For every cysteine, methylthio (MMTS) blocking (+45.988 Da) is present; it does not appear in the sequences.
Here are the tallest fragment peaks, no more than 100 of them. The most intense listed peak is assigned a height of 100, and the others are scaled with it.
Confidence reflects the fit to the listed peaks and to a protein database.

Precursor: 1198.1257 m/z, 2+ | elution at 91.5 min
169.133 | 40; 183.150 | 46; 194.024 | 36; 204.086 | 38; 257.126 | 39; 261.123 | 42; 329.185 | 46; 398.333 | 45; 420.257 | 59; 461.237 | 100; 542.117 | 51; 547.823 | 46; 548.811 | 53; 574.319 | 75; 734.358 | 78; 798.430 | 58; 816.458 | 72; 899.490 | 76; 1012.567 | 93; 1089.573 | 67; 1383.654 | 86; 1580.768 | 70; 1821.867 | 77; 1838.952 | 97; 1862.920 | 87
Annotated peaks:
y4: 461.237
y5: 574.319
y7: 816.458
y12: 1383.654
y16: 1838.952
b7: 798.430
b8: 899.490
b9: 1012.567
y3-H2O: 329.185
y14-NH3: 1580.768
ID: KLEGELQTLHSDLDELLNEAK
Posterior probability: 90%
Error: +3.8 ppm; Share of listed intensity explained: 49%; Taxon: Diaphorina citri; Stretches of unproven order: K1-E5, L6-Q7, H10-D14, E15-L16, N18-K21

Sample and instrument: Species sampled: Diaphorina citri. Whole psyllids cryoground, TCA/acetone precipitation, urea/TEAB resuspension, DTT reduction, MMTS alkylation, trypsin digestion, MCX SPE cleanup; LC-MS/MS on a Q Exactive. The peptides come from proteins digested with trypsin. Source instrument: Q Exactive.